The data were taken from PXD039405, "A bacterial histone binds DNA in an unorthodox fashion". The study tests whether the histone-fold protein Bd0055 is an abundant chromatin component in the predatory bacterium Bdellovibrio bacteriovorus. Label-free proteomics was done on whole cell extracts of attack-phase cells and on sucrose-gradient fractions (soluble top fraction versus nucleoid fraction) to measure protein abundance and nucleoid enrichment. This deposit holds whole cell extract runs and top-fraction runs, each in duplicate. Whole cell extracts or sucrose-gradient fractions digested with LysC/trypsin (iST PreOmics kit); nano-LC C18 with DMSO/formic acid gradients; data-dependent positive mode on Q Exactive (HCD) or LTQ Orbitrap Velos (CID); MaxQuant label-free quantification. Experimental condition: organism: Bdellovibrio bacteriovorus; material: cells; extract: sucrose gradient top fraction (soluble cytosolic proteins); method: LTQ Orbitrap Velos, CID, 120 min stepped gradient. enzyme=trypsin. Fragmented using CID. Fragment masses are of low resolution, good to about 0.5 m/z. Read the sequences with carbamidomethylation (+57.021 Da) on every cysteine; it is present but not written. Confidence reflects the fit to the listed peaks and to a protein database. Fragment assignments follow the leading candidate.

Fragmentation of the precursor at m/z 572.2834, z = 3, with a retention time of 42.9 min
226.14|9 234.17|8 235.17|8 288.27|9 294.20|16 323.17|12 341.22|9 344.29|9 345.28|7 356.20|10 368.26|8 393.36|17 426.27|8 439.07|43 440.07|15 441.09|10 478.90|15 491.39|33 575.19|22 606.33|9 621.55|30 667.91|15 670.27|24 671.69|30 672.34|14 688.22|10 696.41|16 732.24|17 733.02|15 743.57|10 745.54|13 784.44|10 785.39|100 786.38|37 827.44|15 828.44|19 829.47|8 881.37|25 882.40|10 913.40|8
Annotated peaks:
234.17	y2
575.19	y5
288.27	y5++
785.39	y7
393.36	y7++
913.40	y8
621.55	y11++
672.34	y12++
745.54	y13++
226.14	b2
356.20	b3-NH3
667.91	b12-H2O++
670.27	b6-H2O or y6-H2O
688.22	b6 or y6
786.38	y7 13C
Sequence: QPM[+15.9949]TVDNKPLPDESK (prob. 99%)
Chemical formula: C72H119N19O27S
Calculated mass: 1713.8244 Da
Precursor mass error: +2.3 ppm
Explained intensity: 46%
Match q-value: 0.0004
Taxon: Bdellovibrio bacteriovorus
Observed mass: 1713.828 Da
Stretches of unproven order: Q1-P2, V5-N7, P9-L10, P11-E13, S14-K15